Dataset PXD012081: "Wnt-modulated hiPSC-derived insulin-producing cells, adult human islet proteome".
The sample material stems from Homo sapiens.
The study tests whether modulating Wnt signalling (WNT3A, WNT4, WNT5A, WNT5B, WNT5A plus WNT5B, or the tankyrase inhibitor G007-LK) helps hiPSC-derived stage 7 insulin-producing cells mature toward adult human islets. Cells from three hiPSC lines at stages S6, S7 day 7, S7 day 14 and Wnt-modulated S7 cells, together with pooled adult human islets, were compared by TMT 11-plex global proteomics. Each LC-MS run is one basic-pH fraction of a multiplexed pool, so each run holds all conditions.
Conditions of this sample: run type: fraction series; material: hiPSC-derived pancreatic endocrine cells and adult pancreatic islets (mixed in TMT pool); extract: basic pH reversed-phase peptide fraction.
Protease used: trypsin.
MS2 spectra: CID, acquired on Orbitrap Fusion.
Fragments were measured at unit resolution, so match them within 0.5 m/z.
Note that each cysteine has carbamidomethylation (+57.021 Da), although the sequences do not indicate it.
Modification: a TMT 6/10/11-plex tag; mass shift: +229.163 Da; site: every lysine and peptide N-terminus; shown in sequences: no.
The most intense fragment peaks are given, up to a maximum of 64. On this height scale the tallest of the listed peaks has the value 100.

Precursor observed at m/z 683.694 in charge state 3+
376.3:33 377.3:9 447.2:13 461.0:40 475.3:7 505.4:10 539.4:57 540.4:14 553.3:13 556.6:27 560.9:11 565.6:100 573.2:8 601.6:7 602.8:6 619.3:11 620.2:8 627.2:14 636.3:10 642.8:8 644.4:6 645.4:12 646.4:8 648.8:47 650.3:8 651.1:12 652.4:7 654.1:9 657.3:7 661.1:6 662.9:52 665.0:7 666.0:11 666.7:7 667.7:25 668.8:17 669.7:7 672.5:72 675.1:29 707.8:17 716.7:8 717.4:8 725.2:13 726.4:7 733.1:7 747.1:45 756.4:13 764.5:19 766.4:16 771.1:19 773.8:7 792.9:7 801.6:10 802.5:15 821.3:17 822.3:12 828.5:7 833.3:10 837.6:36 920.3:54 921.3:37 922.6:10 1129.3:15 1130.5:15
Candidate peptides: {"FMQGQVPYGSWYK": "firm"}
PTMs: only the fixed ones; Formula: C92[13C]8H143N19[15N]2O23S; Intensity explained: 44%; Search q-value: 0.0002; Source protein: Sulfotransferase 1E1 (SULT1E1, P49888); Position in protein: 161-173; Organism: Homo sapiens; Measured neutral mass: 2048.060 Da
Matched peaks: {"376.3": "y1", "377.3": "y1 isotope", "461.0": "b6 2+", "539.4": "y2", "540.4": "y2 isotope", "565.6": "y7 2+", "619.3": "b9 2+ or b3-NH3", "636.3": "b3", "662.9": "b10 2+", "707.8": "y10 2+", "725.2": "y3", "821.3": "b5", "837.6": "b12 2+", "920.3": "b6", "921.3": "b6 isotope", "1129.3": "y7"}